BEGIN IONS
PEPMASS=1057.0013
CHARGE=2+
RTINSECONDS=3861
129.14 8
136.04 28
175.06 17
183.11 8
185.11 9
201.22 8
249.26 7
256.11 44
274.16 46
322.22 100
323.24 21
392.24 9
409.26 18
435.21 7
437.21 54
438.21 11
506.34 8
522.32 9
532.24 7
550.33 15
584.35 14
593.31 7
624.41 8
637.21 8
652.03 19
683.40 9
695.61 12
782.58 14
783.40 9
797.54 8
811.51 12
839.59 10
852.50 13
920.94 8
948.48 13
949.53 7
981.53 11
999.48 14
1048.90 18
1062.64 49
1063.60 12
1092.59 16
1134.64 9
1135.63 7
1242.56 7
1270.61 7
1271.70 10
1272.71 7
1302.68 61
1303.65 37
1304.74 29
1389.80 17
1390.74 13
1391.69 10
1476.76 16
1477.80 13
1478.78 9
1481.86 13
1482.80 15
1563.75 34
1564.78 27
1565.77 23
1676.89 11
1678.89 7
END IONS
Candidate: DSAYISSSPLGSHQVFDFR
Certainty: 0.99
Monoisotopic mass: 2111.9912 Da | Matched intensity: 65% | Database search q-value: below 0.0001 | Protein match: Protein TANC2 (Tanc2, A2A690) | Position in protein: 1455-1473 | Precursor neutral mass: 2111.988 Da | Order taken from the database: S2-A3, P9-L10, G11-S12, H13-Q14, F16-D17, F18-R19
Annotation:
322.22,y2
1302.68,y11
437.21,y3 or b4
274.16,b3
256.11,b3-18
1303.65,y11 isotope
1563.75,y14
136.04,imm(Y)
1564.78,y14 isotope
652.03,y11(2+) or b13(2+)
409.26,a4
175.06,a2 or y1
1389.80,y12
1476.76,y13
1092.59,y9
550.33,b5
584.35,y4
782.58,y14(2+)
999.48,y18(2+)
948.48,y7
1477.80,y13 isotope
1390.74,y12 isotope
811.51,y6 or b8
695.61,y12(2+)
1676.89,y15
683.40,y5
185.11,b2-18
522.32,a5
637.21,b6
920.94,y16(2+)
532.24,b5-18
949.53,y7 isotope

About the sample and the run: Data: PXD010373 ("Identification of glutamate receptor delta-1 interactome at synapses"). organism=Mus musculus. Conditions of this sample: strain: Swiss; material: brain synaptic membrane fraction; time: postnatal day 15; extract: immunoprecipitation, on-bead tryptic digest. Protein cleavage by trypsin. MS2 spectra: HCD, acquired on Orbitrap Fusion Lumos. MS2 resolution: low (0.5 m/z tolerance).